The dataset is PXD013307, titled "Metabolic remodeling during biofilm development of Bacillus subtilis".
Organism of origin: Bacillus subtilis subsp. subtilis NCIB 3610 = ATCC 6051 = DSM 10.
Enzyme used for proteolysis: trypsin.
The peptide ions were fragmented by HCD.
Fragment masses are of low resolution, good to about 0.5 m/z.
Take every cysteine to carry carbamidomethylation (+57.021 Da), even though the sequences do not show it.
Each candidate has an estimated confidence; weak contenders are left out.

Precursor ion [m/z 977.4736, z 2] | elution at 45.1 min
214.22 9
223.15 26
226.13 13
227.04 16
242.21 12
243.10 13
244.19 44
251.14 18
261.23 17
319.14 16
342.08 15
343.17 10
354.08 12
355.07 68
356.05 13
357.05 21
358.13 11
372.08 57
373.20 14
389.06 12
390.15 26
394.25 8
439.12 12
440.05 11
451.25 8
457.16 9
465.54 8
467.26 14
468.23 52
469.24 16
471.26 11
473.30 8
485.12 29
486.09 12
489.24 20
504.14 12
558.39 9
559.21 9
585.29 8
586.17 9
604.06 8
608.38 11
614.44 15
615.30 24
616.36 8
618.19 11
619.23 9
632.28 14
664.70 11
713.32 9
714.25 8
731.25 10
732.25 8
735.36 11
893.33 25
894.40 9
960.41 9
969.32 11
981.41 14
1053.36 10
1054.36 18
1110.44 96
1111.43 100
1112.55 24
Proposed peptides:
#1 QDQLFVLGCSTSEVAGSR [99%]
Modified residues: only the fixed ones
Molecular formula: C81H132N24O30S
Theoretical neutral mass: 1952.9262 Da
Precursor error: +3.3 ppm
Explained intensity: 57%
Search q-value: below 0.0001
Neutral mass: 1952.933 Da
Order taken from the database: Q1-D2, S10-S12, G16-R18
Annotated peaks: {"226.13": "b2-H2O+", "227.04": "b2-NH3+", "244.19": "b2+", "319.14": "y3+", "354.08": "b3-H2O+", "355.07": "b3-NH3+", "356.05": "b3-NH3+ M+1", "372.08": "b3+", "373.20": "b3+ M+1", "390.15": "y4+", "457.16": "a4+", "467.26": "b4-H2O+", "468.23": "b4-NH3+", "469.24": "b4-NH3+ M+1", "471.26": "y5-H2O+", "485.12": "b4+", "486.09": "b4+ M+1", "489.24": "y5+", "615.30": "b5-NH3+", "616.36": "b5-NH3+ M+1", "618.19": "y6+", "632.28": "b5+", "713.32": "b6-H2O+", "731.25": "b6+", "735.36": "y14++", "893.33": "y9+", "894.40": "y9+ M+1", "1053.36": "y10+", "1110.44": "y11+"}